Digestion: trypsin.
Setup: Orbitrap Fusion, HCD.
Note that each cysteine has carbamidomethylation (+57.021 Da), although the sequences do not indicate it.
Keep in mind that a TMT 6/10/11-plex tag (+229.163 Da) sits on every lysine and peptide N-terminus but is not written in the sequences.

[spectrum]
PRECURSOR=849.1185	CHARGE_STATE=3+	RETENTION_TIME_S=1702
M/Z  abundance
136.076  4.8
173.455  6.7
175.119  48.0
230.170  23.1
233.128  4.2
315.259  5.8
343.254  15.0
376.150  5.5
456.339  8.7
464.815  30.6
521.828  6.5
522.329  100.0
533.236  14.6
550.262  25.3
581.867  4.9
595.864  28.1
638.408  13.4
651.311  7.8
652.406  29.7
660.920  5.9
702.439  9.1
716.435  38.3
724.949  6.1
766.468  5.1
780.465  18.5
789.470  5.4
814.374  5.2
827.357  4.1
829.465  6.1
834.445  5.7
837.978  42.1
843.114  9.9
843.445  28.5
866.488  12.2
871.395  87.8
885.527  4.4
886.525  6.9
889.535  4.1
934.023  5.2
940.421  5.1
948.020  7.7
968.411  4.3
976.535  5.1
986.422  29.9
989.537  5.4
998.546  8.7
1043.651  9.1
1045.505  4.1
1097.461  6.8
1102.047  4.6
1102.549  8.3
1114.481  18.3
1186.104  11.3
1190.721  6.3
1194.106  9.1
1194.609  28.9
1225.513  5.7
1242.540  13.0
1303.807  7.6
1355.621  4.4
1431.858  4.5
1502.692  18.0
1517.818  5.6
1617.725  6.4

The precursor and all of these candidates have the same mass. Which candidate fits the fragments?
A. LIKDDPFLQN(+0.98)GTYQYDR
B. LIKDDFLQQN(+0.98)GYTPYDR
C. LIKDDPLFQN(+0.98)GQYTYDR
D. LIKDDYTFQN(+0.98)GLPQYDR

LIKDDFLQQN(+0.98)GYTPYDR, candidate B.

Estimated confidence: 99%
Labelled peaks:
immonium Y: 136.076
y1: 175.119
tag ion: 230.170
a1: 315.259
b1: 343.254
int. PYD: 376.150
b2: 456.339
b4^2: 464.815
b5^2: 522.329
y4-NH3: 533.236
y4: 550.262
b6^2: 595.864
y5: 651.311
b7^2: 652.406
b8^2: 716.435
b9^2: 780.465
y6: 814.374
b10-NH3^2: 829.465
b10^2: 837.978
p-H2O^3: 843.114
p-NH3^3: 843.445
b11^2: 866.488
y7: 871.395
b12^2: 948.020
y8-H2O: 968.411
y8: 986.422
b13-H2O^2: 989.537
b13^2: 998.546
b5: 1043.651
y15^2: 1045.505
y9-NH3: 1097.461
y16^2: 1102.047
y16^2 isotope: 1102.549
y9: 1114.481
b6: 1190.721
y10-NH3: 1225.513
y10: 1242.540
b7: 1303.807
y11: 1355.621
b8: 1431.858
y12: 1502.692
y13: 1617.725